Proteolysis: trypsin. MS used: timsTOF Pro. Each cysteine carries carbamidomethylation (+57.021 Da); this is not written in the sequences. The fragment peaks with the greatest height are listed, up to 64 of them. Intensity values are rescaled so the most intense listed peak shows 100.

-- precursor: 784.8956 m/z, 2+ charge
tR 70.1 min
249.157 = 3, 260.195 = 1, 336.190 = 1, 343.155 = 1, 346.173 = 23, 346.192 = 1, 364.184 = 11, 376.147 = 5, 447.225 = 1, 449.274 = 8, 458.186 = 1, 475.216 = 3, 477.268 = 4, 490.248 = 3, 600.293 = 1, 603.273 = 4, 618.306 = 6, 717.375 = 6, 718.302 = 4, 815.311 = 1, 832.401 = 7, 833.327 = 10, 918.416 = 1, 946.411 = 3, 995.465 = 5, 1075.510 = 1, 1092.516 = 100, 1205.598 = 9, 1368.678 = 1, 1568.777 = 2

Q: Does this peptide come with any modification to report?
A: No.

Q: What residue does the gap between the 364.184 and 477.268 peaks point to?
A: A difference of 113.084 is observed; it matches leucine or isoleucine (L/I), residue mass 113.084.

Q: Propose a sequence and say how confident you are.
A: ISYIPYDVQDDLK (confidence 0.99)

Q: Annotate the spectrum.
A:
1092.516 y9
346.173 b3-18
364.184 b3
1205.598 y10
449.274 a4
832.401 y7
618.306 y5
717.375 y6
995.465 y8
376.147 PYD internal
477.268 b4
718.302 PYDVQD internal
603.273 PYDVQ internal
490.248 y4
475.216 PYDV internal
1568.777 precursor
600.293 y5-18
260.195 y2
458.186 DVQD internal
336.190 a3